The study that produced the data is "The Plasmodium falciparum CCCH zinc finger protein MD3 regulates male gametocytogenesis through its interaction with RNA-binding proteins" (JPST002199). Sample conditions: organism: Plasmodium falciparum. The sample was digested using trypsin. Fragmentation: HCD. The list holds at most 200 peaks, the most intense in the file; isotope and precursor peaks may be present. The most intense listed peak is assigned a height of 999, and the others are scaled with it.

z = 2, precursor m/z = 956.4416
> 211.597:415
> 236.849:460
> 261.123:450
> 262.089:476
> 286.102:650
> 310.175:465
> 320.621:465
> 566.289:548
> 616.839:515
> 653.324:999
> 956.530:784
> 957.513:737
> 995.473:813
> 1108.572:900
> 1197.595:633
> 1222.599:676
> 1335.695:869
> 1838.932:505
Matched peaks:
653.32,y(6)
1108.57,y(10)
1335.70,y(12)
995.47,y(9)
1222.60,y(11)
566.29,y(5)
310.18,y(2)
Sequence: DC(cam)TEALNLNIDSANAYK (highly likely, 90%)
Modifications: carbamidomethylation on C2 | Molecular formula: C79H126N22O31S | Theoretical neutral mass: 1910.8680 Da | Precursor mass error: +0.3 ppm | Matched intensity: 46% | Measured neutral mass: 1910.869 Da | Residues the ladder does not order: D1-A5, N9-D11, A13-A15, Y16-K17